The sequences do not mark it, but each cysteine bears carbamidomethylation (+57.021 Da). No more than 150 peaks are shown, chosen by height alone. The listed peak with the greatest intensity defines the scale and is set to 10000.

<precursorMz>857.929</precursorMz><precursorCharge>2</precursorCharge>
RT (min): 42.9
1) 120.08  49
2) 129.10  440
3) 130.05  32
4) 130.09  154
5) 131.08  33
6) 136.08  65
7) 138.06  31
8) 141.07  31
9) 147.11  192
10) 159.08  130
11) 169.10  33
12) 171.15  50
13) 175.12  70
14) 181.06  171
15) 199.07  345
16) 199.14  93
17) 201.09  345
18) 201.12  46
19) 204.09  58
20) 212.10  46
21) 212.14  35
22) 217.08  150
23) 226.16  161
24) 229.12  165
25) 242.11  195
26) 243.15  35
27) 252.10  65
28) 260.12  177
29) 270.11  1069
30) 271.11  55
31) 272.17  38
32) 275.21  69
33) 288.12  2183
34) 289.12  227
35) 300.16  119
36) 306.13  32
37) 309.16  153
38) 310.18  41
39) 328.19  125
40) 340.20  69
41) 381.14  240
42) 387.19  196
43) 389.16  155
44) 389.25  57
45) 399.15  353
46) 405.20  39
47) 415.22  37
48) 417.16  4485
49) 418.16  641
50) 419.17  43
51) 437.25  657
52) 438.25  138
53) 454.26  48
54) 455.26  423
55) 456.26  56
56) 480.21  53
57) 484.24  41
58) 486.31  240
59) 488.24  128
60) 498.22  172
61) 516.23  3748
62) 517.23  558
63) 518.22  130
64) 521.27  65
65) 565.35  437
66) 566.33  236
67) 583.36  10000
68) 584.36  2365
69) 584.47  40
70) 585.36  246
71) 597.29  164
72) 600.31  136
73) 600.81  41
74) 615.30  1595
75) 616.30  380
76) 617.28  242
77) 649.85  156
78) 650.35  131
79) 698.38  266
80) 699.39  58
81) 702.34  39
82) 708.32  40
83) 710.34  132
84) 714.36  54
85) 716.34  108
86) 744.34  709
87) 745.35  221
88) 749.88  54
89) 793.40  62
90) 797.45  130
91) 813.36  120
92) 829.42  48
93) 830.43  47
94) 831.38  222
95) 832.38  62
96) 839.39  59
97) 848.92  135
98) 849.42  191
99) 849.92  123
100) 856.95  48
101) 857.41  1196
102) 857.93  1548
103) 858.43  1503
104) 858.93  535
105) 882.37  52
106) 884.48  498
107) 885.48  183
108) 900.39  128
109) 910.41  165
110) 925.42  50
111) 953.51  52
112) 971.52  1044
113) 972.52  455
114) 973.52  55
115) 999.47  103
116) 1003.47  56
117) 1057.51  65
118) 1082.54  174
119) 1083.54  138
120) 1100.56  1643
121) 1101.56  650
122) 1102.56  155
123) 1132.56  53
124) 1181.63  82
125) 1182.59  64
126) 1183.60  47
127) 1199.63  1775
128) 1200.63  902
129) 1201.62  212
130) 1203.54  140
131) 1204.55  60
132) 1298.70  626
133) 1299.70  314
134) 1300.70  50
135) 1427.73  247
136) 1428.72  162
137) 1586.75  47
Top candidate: [Acetyl]-SSAEVVESSVDPPNKK
Posterior probability: 0.99
PTMs: acetylation on the N-terminus
Calculated mass: 1713.8421 Da
Share of listed intensity explained: 90%
Bonds covered: 14 of 15
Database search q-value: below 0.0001
Source protein: E1 ubiquitin-activating enzyme (A0A7M7T829)
Residues: 2-17
Precursor neutral mass: 1713.843 Da
Annotation:
- 129.10: y(1)-H2O
- 130.05: b(1)
- 130.09: y(1)-NH3
- 131.08: internal-SA-CO
- 141.07: internal-SA-H2O
- 147.11: y(1)
- 159.08: internal-SA
- 171.15: internal-VV-CO
- 199.07: b(2)-H2O
- 199.14: internal-VV
- 201.09: internal-AE
- 201.12: internal-EV-CO
- 212.10: internal-PN
- 217.08: b(2)
- 229.12: internal-EV
- 243.15: internal-NK
- 260.12: a(3)
- 270.11: b(3)-H2O
- 271.11: b(3)-H2O isotope
- 275.21: y(2)
- 288.12: b(3)
- 289.12: b(3) isotope
- 300.16: internal-AEV
- 309.16: internal-PPN
- 310.18: internal-EVV-H2O
- 328.19: internal-EVV
- 340.20: internal-PNK
- 387.19: internal-SAEV
- 389.16: a(4)
- 389.25: y(3)
- 399.15: b(4)-H2O
- 415.22: internal-VVES
- 417.16: b(4)
- 418.16: b(4) isotope
- 419.17: b(4) 2nd isotope
- 437.25: internal-PPNK
- 438.25: internal-PPNK isotope
- 488.24: a(5)
- 498.22: b(5)-H2O
- 516.23: b(5)
- 517.23: b(5) isotope
- 566.33: y(5)-NH3
- 583.36: y(5)
- 584.36: y(5) isotope
- 585.36: y(5) 2nd isotope
- 597.29: b(6)-H2O
- 600.31: y(11)++
- 600.81: y(11)++ isotope
- 615.30: b(6)
- 616.30: b(6) isotope
- 649.85: y(12)++
- 650.35: y(12)++ isotope
- 698.38: y(6)
- 699.39: y(6) isotope
- 744.34: b(7)
- 745.35: b(7) isotope
- 749.88: y(14)++
- 793.40: y(15)++
- 797.45: y(7)
- 813.36: b(8)-H2O
- 831.38: b(8)
- 832.38: b(8) isotope
- 848.92: parent-H2O++
- 849.42: parent-NH3++
- 857.93: parent++
- 858.43: parent++ isotope
- 858.93: parent++ 2nd isotope
- 884.48: y(8)
- 885.48: y(8) isotope
- 900.39: b(9)-H2O
- 953.51: y(9)-H2O
- 971.52: y(9)
- 972.52: y(9) isotope
- 973.52: y(9) 2nd isotope
- 999.47: b(10)-H2O
- 1082.54: y(10)-H2O
- 1083.54: y(10)-H2O isotope
- 1100.56: y(10)
- 1101.56: y(10) isotope
- 1102.56: y(10) 2nd isotope
- 1182.59: y(11)-NH3
- 1183.60: y(11)-NH3 isotope
- 1199.63: y(11)
- 1200.63: y(11) isotope
- 1201.62: y(11) 2nd isotope
- 1298.70: y(12)
- 1299.70: y(12) isotope
- 1300.70: y(12) 2nd isotope
- 1427.73: y(13)
- 1428.72: y(13) isotope

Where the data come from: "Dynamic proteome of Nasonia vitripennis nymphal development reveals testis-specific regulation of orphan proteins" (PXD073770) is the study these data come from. Derived from Nasonia vitripennis. Protease for the digest: trypsin. The spectra were recorded on Q Exactive HF.